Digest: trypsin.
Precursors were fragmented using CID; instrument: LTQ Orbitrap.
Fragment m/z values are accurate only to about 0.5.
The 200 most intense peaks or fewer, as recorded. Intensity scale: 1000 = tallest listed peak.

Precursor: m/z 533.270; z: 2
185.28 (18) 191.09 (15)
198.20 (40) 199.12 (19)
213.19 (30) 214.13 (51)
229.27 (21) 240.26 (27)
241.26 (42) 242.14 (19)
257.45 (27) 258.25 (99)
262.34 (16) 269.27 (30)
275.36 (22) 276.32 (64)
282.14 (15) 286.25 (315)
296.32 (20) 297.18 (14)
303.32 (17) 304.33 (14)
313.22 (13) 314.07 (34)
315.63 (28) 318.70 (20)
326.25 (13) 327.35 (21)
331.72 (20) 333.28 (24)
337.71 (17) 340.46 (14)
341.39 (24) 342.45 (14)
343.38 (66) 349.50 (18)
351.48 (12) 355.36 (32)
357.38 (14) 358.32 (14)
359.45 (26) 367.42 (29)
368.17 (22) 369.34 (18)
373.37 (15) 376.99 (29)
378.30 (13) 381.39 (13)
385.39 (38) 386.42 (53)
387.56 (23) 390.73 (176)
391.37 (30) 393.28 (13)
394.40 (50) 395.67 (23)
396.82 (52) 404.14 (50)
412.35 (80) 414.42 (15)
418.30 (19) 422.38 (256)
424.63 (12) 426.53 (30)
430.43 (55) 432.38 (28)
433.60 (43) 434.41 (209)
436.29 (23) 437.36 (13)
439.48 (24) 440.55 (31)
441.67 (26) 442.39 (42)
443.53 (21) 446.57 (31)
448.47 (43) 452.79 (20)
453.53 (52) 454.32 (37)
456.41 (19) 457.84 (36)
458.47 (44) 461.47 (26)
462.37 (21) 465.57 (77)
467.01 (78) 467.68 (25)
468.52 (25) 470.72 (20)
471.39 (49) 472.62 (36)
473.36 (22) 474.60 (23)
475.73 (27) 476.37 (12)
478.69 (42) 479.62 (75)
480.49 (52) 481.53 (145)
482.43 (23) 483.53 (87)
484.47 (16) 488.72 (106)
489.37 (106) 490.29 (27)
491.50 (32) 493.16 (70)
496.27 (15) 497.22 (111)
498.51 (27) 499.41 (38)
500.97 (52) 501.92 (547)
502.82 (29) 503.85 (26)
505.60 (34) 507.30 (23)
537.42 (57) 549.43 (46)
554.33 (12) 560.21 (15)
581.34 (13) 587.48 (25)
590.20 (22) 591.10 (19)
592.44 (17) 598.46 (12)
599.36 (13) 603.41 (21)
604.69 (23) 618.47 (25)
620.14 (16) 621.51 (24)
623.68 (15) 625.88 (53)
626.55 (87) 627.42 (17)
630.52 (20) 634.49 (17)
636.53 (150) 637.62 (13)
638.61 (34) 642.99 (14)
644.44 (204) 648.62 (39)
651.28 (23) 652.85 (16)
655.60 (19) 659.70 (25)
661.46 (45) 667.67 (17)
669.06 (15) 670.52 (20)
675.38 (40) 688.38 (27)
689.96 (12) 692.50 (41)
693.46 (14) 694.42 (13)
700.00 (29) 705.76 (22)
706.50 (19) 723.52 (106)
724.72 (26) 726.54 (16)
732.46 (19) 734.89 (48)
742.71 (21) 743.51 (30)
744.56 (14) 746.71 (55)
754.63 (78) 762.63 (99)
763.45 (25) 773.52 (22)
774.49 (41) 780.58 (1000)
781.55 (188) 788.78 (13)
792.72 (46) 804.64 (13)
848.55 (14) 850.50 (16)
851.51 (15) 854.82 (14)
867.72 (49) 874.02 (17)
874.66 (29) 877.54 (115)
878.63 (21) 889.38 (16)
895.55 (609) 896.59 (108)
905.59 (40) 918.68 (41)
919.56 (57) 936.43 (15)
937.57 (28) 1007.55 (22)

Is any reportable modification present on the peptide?
Yes, this peptide has carbamidomethylation on the N-terminus.

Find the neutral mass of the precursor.
1064.525 Da, obtained as 2 × (m/z − 1.00728).

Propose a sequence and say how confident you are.
[Carbamidomethyl]-LDGSVDFKK, probability 85%; or something unlisted, probability 15%

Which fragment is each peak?
a2 or y2-17 = 258.25, y2 = 275.36, b2 = 286.25, y7(2+) = 390.73, b4-18 = 412.35, y3 = 422.38, y4 = 537.42, y5-18 = 618.47, y5 = 636.53, y5 M+1 = 637.62, b6 = 644.44, y6 = 723.52, y7 = 780.58, y7 M+1 = 781.55, y8-18 = 877.54, y8-18 M+1 = 878.63, y8 = 895.55, y8 M+1 = 896.59, b8 = 919.56

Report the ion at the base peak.
m/z 780.58 is y7: the last 7 residues (GSVDFKK), charge 1+.

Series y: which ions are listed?
y2, y3, y4, y5, y6, y7 and y8.